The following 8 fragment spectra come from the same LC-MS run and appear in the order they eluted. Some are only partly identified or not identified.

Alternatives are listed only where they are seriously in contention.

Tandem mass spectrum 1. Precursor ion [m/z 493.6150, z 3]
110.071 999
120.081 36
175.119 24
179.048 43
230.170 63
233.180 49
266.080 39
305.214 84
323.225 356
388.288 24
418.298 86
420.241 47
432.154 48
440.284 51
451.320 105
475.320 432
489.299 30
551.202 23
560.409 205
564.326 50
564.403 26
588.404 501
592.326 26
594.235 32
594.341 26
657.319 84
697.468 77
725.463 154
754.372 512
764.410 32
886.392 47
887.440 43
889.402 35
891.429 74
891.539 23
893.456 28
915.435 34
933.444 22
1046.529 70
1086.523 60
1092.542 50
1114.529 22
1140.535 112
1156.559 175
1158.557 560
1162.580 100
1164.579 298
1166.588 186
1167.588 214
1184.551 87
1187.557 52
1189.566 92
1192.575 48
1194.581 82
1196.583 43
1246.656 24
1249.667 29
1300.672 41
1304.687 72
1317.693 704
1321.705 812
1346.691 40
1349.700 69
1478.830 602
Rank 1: unassigned

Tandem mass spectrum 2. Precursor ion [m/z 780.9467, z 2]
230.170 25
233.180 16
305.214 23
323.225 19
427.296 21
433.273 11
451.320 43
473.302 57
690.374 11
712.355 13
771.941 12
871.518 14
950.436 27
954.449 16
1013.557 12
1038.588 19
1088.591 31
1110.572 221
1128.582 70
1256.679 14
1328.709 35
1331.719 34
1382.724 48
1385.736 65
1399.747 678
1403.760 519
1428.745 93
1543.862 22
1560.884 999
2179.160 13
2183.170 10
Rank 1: [+304.2071]-QQEVIADK[+304.2071] and a sodium ion in place of a proton (+21.982 Da), position not fixed by the fragments
Confidence: 35%
Lower-ranked matches: something unlisted (65%)
Peak identities: tag ion at 305.214, b1 at 433.273, y1 at 451.320, b3 at 690.374, prec-H2O++ at 771.941, y5 at 871.518, b7 at 1110.572, prec at 1560.884

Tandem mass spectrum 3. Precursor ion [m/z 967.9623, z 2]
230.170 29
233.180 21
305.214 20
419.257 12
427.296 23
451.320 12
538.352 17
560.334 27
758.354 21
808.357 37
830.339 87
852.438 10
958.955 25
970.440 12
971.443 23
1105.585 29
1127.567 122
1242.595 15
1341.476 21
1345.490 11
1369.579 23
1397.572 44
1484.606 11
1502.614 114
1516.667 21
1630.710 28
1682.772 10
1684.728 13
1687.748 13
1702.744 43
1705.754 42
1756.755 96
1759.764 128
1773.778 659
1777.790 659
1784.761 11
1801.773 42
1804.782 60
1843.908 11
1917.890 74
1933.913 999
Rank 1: [+304.2071]-NC[+57.0215]NDFQYESK[+304.2071] and a sodium ion in place of a proton (+21.982 Da), position not fixed by the fragments
Confidence: 40%
Lower-ranked matches: something unlisted (60%)
Peak identities: tag ion at 305.214, b1 at 419.257, y1 at 451.320, y2 at 538.352, b4 at 808.357, y4 at 852.438, prec-H2O++ at 958.955, y6 at 1127.567, y7 at 1242.595, a8 at 1369.579, b8 at 1397.572, b9 at 1484.606, y9 at 1516.667

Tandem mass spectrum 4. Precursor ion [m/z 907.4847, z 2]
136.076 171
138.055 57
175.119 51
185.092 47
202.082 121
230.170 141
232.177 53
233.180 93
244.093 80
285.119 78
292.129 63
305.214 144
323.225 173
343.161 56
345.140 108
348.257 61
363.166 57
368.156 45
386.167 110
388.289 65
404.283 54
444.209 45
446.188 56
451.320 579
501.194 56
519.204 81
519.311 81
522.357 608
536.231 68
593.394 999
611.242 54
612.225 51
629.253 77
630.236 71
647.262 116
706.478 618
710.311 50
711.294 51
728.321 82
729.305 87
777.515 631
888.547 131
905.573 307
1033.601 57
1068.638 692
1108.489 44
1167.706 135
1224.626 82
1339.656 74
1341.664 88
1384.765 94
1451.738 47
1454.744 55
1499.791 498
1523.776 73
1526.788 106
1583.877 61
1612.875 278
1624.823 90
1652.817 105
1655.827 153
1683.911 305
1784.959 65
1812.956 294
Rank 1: NSTTDQVYQAIAAK[+304.2071]
Confidence: 99%
Elemental formula: C72[13C]7H129N19[15N]2O27
Peak identities: imm Y at 136.076, b2 at 202.082, int(DQ) at 244.093, b3-H2O at 285.119, int(YQ) at 292.129, tag ion at 305.214, int(DQV) at 343.161, int(TDQ) at 345.140, int(YQA) at 363.166, b4-H2O at 386.167, int(TDQV) at 444.209, int(TTDQ) at 446.188, y1 at 451.320, b5-H2O at 501.194, b5 at 519.204, y2 at 522.357, y3 at 593.394, b6-H2O at 629.253, b6-NH3 at 630.236, b6 at 647.262, y4 at 706.478, b7-H2O at 728.321, b7-NH3 at 729.305, y5 at 777.515, y6-NH3 at 888.547, y6 at 905.573, y7 at 1068.638, b10 at 1108.489, y8 at 1167.706, y12 at 1612.875

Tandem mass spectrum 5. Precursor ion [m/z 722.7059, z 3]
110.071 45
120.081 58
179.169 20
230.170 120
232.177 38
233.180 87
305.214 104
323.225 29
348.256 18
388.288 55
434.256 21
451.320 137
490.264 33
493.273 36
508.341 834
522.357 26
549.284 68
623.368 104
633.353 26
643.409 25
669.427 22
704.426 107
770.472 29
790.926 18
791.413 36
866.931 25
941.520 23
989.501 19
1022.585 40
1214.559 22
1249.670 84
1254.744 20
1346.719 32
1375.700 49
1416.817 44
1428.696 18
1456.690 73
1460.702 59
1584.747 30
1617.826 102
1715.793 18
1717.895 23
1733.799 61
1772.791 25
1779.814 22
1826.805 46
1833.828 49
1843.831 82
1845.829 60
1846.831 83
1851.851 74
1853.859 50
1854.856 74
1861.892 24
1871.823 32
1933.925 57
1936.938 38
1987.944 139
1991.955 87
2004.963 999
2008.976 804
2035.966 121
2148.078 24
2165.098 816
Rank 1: [+304.2071]-EDLEC[+57.0215]LIQEQMK[+304.2071] with a sodium ion in place of a proton (+21.982 Da) (unlocalised)
Confidence: 40%
Lower-ranked matches: something unlisted (60%)
Peak identities: tag ion at 305.214, b1 at 434.256, y1 at 451.320, b2 at 549.284, b4 at 791.413, y11++ at 866.931, y5 at 989.501, y8 at 1375.700, a9 at 1428.696, b9 at 1456.690, b10 at 1584.747, y10 at 1617.826, b11 at 1715.793

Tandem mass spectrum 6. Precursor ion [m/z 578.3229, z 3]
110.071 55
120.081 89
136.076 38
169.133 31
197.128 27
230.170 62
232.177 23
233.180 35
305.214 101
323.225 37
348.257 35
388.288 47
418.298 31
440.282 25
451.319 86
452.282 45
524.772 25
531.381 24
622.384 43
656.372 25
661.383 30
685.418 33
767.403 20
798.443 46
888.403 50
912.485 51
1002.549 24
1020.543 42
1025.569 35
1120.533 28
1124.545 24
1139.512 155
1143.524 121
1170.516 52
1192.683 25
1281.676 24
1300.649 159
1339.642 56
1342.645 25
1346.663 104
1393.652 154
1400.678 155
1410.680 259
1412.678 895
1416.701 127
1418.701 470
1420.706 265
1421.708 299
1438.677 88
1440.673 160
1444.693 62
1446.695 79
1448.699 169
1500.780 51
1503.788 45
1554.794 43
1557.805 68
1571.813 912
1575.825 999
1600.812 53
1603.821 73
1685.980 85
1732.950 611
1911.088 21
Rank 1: not identified

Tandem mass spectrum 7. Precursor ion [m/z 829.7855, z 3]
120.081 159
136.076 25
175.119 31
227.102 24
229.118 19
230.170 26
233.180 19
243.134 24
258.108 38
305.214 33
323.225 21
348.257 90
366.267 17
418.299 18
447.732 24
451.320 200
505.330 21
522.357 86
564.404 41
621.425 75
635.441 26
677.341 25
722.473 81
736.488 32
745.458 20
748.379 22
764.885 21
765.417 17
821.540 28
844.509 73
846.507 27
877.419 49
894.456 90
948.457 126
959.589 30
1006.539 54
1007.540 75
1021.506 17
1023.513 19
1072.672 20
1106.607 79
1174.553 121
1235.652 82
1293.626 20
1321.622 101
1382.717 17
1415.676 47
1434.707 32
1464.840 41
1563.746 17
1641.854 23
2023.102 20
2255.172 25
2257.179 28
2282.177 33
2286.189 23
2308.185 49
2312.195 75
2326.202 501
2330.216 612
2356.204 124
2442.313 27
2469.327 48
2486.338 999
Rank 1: unknown

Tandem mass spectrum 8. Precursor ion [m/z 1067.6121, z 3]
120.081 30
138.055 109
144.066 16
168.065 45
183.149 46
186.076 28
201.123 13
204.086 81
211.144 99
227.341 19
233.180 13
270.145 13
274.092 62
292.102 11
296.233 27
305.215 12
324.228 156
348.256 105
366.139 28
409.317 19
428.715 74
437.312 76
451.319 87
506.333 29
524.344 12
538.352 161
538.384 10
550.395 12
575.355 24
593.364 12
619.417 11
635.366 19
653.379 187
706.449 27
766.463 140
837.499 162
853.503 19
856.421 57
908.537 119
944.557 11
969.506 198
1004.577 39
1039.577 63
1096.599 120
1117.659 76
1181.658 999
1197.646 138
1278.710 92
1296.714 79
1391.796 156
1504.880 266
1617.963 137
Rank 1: [+304.2071]-M[+15.9949]LQM[+31.9898]LVLPLIISSLVTGMAALDSK[+304.2071]
Confidence: 85%
Lower-ranked matches: something unlisted (15%)
Elemental formula: C130[13C]14H252N28[15N]4O41S3
Peak identities: int(LP-CO) at 183.149, int(IS) at 201.123, int(LP) at 211.144, tag ion at 305.215, int(LPL) at 324.228, int(LPLI) at 437.312, y1 at 451.319, int(PLIIS) at 524.344, y2 at 538.352, y3-H2O at 635.366, y3 at 653.379, y4 at 766.463, y5 at 837.499, b4 at 856.421, y6 at 908.537, b5 at 969.506, b6-CH4SO at 1004.577, y7 at 1039.577, y8 at 1096.599, b7-CH4SO at 1117.659, b7 at 1181.658, y9 at 1197.646, b8 at 1278.710, y10 at 1296.714, b9 at 1391.796, b10 at 1504.880, b11 at 1617.963

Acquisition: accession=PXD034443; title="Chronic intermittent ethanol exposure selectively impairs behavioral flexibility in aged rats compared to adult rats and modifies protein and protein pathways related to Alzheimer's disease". Sample organism: Rattus norvegicus. Conditions of this sample: material: hippocampus; time: aged (70 weeks old at start); tmt mix: ethanol gavage and water gavage rats; fraction: 19. Protein cleavage by trypsin. These spectra were measured on Q Exactive HF.